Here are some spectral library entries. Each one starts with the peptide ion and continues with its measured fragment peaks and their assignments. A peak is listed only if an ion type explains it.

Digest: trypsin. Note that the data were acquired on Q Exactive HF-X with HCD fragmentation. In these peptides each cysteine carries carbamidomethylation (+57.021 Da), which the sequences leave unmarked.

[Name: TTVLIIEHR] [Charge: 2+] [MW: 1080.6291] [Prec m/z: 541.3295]
peak_mz	Intensity	Ion
110.0732	1000	H immonium
175.1092	86	a2
175.1217	258	y1
185.0948	274	b2-H2O
203.1056	228	b2
284.1647	372	b3-H2O
302.1753	170	b3
312.1825	209	y2
415.2612	95	b4
441.2284	114	y3
554.3127	416	y4
667.3984	451	y5
780.4832	485	y6
879.5556	213	y7
Est. probability: 99%

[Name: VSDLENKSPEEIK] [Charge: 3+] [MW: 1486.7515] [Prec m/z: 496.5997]
peak_mz	Intensity	Ion
102.0569	219	E immonium
129.1044	1000	y1-H2O
130.0884	501	y1-NH3
147.1151	910	y1
159.1153	144	a2
187.1105	99	b2
260.2013	133	y2
371.2344	82	y3-H2O
389.2455	151	y3
593.8281	89	y10^2
615.3454	128	y5
651.3397	154	y11^2
694.8588	302	y12^2
702.3821	145	y6
Est. probability: 99%

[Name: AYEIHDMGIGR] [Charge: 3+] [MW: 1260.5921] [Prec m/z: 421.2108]
peak_mz	Intensity	Ion
110.0732	401	H immonium
136.0777	1000	Y immonium
158.0945	48	y1-NH3
175.1215	438	y1
207.1158	695	a2
232.1440	85	y2
235.1106	81	b2
362.1868	84	EIH-H2O internal
380.1993	73	EIH internal
393.1954	741	y7^2
402.2515	197	y4
449.7380	140	y8^2
505.2555	237	y9-H2O^2
514.2613	71	y9^2
533.2935	323	y5
595.7928	90	y10^2
648.3219	489	y6
785.3840	221	y7
898.4683	56	y8
Est. probability: 99%

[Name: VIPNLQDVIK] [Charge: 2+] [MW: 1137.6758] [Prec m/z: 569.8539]
peak_mz	Intensity	Ion
101.0729	33	Q immonium
129.1041	98	y1-H2O
130.0882	83	y1-NH3
147.1149	197	y1
184.1108	54	PN-CO internal
185.1676	783	a2
212.1060	245	PN internal
213.1628	196	b2
242.1529	31	LQ internal
260.2000	71	y2
325.1913	85	IPN internal
359.2697	74	y3
453.2511	59	PNLQ internal
455.2622	139	y8-NH3^2
463.7755	1000	y8^2
474.2991	83	y4
585.3287	27	y5-NH3
602.3584	107	y5
667.3519	137	PNLQDV internal
715.4451	214	y6
763.4101	32	b7-NH3
780.4357	59	b7
812.4560	48	y7-NH3
829.4894	283	y7
926.5430	669	y8
Est. probability: 99%

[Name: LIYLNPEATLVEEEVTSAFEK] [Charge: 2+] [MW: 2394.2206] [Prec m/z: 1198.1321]
peak_mz	Intensity	Ion
136.0777	386	Y immonium
147.1148	45	y1
199.1834	249	a2
212.1058	50	NP internal
227.1069	77	PE internal
227.1786	641	b2
228.1368	84	LN internal
249.1636	190	IY-CO internal
276.1590	49	y2
277.1584	311	IY internal
298.1435	106	PEA internal
390.2440	1000	b3
391.2019	450	YLN internal
399.1918	47	PEAT internal
412.1875	42	NPEA internal
423.2296	132	y3
475.3350	140	a4
494.2672	121	y4
503.3295	201	b4
512.2766	49	PEATL internal
581.3011	136	y5
589.3808	79	a5
600.3500	109	b5-NH3
611.3481	68	PEATLV internal
617.3777	214	b5
682.3477	201	y6
781.4186	99	y7
826.4381	46	b7-NH3
880.9398	47	y16-H2O^2
881.4436	59	y16-NH3^2
889.9500	176	y16^2
910.4644	86	y8
1039.5094	128	y9
1150.5355	41	y10-H2O
1168.5492	305	y10
1267.6210	310	y11
1380.7069	160	y12
1481.7570	197	y13
1552.7891	114	y14
1681.8372	36	y15
1778.9021	586	y16
1892.9493	110	y17
Est. probability: 99%